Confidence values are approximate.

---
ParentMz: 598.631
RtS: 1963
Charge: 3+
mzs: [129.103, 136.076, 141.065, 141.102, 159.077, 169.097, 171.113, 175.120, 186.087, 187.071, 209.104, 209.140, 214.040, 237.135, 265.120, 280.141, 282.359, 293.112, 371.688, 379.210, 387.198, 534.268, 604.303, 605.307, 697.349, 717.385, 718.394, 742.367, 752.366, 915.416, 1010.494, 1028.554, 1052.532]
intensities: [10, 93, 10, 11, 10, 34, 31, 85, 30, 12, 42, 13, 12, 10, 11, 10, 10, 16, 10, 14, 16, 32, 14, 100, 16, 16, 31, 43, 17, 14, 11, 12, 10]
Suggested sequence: VAAHVQDTMVHAFPDR - 0.90
Modified residues: none | Monoisotopic mass: 1792.8679 Da | Share of listed intensity explained: 52% | Bond coverage: 7 of 15 | Neutral mass: 1792.871 Da
Matched peaks: 605.307: y5, 175.120: y1, 742.367: y6, 209.104: int AH, 534.268: y4, 171.113: b2, 387.198: y3, 379.210: b4, 209.140: int HV-CO, 237.135: int HV, 1052.532: b10, 280.141: int AAH, 371.688: y6^2

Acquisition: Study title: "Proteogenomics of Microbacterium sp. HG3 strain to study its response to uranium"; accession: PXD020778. Sample: Microbacterium sp. Sample conditions: strain: HG3. The digesting enzyme was trypsin. Which instrument? Q Exactive HF.